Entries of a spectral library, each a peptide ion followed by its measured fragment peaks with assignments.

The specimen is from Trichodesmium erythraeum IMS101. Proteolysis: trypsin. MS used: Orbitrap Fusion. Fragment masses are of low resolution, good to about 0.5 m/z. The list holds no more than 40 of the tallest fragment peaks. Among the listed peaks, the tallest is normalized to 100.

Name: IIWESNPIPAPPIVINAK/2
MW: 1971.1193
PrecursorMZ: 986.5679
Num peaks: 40
159.06 38 immonium W
199.09 19 a2
227.19 27 b2
300.11 15
316.07 38
332.14 16 y3
379.14 17
407.25 40
410.10 15
413.15 26 b3
445.20 29 y4
499.11 14
520.31 17
542.29 23 b4
544.22 16 y5
572.17 15
628.13 18
634.22 19
637.24 19
688.29 23
689.31 16
754.39 15 y7
754.89 15
805.27 18
817.91 16
850.50 15
851.38 92 y8
852.47 48 y8 M+1
873.42 16 y16++
880.39 17
891.64 16
1000.31 20
1019.50 100 y10
1020.51 49 y10 M+1
1029.29 16
1143.97 36
1148.57 30
1229.64 20 y12
1230.69 23
1232.98 15
Match probability: 99%